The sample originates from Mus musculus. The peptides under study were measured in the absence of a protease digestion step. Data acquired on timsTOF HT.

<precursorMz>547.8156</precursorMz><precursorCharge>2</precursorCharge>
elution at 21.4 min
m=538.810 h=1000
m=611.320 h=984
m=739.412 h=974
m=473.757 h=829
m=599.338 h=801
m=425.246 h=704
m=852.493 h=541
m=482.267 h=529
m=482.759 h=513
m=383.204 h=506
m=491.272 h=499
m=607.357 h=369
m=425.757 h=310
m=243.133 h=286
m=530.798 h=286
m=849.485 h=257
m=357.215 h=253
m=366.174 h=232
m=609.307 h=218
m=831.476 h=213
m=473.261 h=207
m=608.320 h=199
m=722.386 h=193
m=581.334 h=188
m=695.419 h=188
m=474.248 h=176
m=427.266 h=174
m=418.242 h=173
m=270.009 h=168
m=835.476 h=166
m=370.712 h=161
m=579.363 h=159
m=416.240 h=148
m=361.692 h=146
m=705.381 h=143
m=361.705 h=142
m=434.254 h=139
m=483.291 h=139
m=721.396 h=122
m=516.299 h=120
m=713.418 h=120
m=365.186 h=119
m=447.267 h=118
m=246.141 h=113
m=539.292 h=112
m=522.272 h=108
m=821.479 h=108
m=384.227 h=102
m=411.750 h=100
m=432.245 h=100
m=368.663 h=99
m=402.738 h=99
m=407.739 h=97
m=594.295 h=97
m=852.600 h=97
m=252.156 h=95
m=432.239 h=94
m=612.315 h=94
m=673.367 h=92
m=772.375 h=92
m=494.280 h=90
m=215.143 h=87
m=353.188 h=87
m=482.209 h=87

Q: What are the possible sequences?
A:
  EIIKDIHNL | 0.99

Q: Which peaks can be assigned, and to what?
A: {"246.141": "y2", "383.204": "y3", "611.320": "y5", "739.412": "y6", "852.493": "y7", "483.291": "y8++", "243.133": "b2", "599.338": "b5", "849.485": "b7", "425.246": "b7++", "482.267": "b8++", "366.174": "y3-NH3", "594.295": "y5-NH3", "721.396": "y6-H2O", "722.386": "y6-NH3", "361.692": "y6-NH3++", "835.476": "y7-NH3", "418.242": "y7-NH3++", "581.334": "b5-H2O", "831.476": "b7-H2O", "416.240": "b7-H2O++", "473.261": "b8-H2O++", "473.757": "b8-NH3++", "215.143": "a2", "538.810": "parent-H2O++", "539.292": "parent-NH3++", "357.215": "internal IKD"}

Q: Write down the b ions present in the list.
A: b2, b5, b7 and b8.